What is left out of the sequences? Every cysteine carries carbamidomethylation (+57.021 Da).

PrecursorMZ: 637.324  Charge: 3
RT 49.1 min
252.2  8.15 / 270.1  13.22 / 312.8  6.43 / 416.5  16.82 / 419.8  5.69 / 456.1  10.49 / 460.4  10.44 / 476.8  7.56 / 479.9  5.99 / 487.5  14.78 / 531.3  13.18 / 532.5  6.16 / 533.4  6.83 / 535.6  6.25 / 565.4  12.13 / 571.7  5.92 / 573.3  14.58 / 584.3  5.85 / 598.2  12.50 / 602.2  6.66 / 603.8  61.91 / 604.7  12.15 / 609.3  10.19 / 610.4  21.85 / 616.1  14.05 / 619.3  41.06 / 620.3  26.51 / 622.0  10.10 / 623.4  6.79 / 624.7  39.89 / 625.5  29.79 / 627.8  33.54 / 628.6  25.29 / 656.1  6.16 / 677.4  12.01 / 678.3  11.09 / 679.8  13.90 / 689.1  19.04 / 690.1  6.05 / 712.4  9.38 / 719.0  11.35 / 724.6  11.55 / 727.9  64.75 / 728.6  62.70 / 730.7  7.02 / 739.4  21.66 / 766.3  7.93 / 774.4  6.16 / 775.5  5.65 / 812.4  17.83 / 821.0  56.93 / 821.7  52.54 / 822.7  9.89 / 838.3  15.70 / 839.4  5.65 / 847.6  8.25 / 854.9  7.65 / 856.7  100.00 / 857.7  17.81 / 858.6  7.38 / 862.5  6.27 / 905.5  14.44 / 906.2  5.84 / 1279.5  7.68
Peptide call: TPAWTDTWIVDHAVAAR, 0.99
Modifications: none
Elemental formula: C87H128N24O25
Observed mass: 1908.950 Da
Order not shown by the fragments: D6-I9, V14-R17
Interpreted peaks: 252.2 [b3-H2O], 270.1 [b3], 312.8 [y6^2+], 416.5 [y4], 419.8 [y8^2+], 456.1 [b4], 487.5 [y5], 571.7 [y15^3+], 603.8 [y16^3+], 624.7 [y6], 677.4 [y12^2+], 712.4 [b12^2+], 719.0 [y13-H2O^2+], 727.9 [y13^2+], 739.4 [y7], 821.0 [y14^2+], 838.3 [y8], 839.4 [y8 M+1], 847.6 [y15-H2O^2+], 856.7 [y15^2+]

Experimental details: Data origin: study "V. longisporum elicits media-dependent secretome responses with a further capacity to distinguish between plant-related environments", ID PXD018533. Taxonomy: Verticillium longisporum. Experimental condition: strain: Vl43; material: culture supernatant (exoproteome); medium: simulated xylem medium; time: 4 days in test medium after 4 days pre-culture. Enzyme used for proteolysis: trypsin. The mass spectrometer used was LTQ Orbitrap Velos, with CID as the fragmentation method. MS2 resolution: low (0.5 m/z tolerance).